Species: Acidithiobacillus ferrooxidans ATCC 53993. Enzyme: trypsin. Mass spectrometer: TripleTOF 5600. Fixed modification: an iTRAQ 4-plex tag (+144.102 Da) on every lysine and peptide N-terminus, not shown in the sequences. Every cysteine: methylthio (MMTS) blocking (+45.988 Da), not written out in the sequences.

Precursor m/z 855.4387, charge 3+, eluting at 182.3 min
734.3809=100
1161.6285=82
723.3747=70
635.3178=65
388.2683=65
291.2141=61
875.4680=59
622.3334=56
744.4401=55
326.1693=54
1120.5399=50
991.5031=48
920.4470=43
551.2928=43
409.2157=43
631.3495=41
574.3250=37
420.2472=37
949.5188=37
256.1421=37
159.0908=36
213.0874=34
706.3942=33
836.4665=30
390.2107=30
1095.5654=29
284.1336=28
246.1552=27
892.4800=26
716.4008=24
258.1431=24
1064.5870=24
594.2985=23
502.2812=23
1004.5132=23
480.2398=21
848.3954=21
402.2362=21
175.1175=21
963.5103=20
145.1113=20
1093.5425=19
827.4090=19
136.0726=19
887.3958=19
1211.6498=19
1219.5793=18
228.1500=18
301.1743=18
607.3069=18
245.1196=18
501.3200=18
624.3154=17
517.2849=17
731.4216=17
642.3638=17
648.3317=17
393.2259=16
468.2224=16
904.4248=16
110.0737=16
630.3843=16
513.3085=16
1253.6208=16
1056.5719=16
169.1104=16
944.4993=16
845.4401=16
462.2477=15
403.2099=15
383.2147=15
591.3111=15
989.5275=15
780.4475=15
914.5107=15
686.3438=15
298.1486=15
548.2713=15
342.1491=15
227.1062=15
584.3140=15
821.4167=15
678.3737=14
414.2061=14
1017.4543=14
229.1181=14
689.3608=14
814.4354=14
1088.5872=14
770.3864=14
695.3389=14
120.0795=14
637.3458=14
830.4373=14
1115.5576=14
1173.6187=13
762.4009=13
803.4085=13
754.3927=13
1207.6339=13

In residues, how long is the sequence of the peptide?
Peptide length = 19 residues.

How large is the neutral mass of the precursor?
The calculation (m/z − 1.00728) × 3 returns 2563.294 Da.

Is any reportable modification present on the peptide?
Modifications to report: none.

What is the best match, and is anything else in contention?
1) TYPEVWAEPWPDLLTAMEK - 99%

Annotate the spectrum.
{"b5": 734.3809, "y9": 1161.6285, "y5": 723.3747, "b4": 635.3178, "y1": 291.2141, "y4": 622.3334, "internal PEV": 326.1693, "b8": 1120.5399, "b7": 991.5031, "b6": 920.4470, "y3": 551.2928, "b2": 409.2157, "Imm-W": 159.0908, "y6": 836.4665, "b1": 246.1552, "y8": 1064.5870}